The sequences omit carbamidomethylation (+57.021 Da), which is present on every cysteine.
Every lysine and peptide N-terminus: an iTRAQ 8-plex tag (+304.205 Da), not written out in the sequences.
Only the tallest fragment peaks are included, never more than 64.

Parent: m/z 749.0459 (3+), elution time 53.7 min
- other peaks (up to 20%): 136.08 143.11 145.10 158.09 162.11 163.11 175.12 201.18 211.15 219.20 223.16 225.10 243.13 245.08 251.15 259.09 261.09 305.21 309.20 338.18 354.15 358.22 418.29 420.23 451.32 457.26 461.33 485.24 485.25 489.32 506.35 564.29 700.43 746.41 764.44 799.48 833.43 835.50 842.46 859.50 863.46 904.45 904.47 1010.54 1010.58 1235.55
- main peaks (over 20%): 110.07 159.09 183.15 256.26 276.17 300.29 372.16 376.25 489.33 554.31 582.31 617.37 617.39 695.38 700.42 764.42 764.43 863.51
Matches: {"ALQM[+15.9949]VFPIFSHLFMED": "90%"}
Modifications: oxidation on M4; Monoisotopic mass: 2244.1266 Da; Precursor mass error: -4.8 ppm; Bonds covered: 6 of 15; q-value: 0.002
Ion assignments:
Imm-H 110.07
y2-H2O+ 245.08
tag ion 305.21
int(FSH-H2O) 354.15
int(FSH) 372.16
b1+ 376.25
a2+ 461.33
int(IFSH) 485.25
b2+ 489.33
int(PIFSH) 582.31
b3+ 617.39
b4-CH4SO+ 700.43
b4-H2O+ 746.41
b4+ 764.43
a5+ 835.50
b5+ 863.51
b6+ 1010.58

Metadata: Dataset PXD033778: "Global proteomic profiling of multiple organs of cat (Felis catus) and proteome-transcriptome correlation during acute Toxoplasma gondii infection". Organism of origin: Felis catus. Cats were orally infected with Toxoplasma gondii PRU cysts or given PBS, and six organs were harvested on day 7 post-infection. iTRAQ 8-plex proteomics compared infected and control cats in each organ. Digestion protease: trypsin. Run on TripleTOF 5600.